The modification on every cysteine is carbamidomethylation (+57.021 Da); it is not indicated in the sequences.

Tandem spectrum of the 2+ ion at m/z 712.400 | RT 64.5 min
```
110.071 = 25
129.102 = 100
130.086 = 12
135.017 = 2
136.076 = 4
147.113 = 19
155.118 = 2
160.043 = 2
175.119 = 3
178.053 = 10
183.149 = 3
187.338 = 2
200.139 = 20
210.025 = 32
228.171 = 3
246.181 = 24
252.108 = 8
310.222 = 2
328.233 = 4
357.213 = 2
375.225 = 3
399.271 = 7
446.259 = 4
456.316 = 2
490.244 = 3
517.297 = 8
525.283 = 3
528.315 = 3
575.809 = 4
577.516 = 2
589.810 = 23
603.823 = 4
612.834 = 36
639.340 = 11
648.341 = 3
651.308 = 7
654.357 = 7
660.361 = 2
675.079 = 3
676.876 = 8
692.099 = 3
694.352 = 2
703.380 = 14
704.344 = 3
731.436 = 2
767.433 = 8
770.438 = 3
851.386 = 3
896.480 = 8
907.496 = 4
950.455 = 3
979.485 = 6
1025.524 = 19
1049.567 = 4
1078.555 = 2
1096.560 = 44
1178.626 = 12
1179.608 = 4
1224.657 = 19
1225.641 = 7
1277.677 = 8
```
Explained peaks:
110.071,imm H
129.102,y1-H2O
130.086,y1-NH3
147.113,y1
200.139,b2
228.171,y2-H2O
246.181,y2
310.222,b3-H2O
328.233,b3
357.213,y3-H2O
375.225,y3
399.271,b4
446.259,y4
517.297,y5
525.283,b10²⁺
528.315,b5
589.810,b11²⁺
603.823,y11-H2O²⁺
612.834,y11²⁺
639.340,b12²⁺
654.357,y6
676.876,y12²⁺
767.433,y7
770.438,b7
896.480,y8
907.496,b8
1025.524,y9
1049.567,b10
1078.555,y10-H2O
1096.560,y10
1178.626,b11
1224.657,y11
1277.677,b12
Proposed peptides:
1) AKKAEELHAAEVK: 99%
Modifications: none | Calculated mass: 1422.7831 Da | Share of listed intensity explained: 76% | Bonds covered: 12 of 12 | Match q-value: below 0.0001 | Precursor neutral mass: 1422.785 Da | Order taken from the database: none

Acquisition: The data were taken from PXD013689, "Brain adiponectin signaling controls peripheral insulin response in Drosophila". In terms of species, the sample is from Drosophila melanogaster. Conditions of this sample: material: whole larvae lysate; extract: anti-Myc immunoprecipitation. enzyme=trypsin. The peptides were measured on Q Exactive.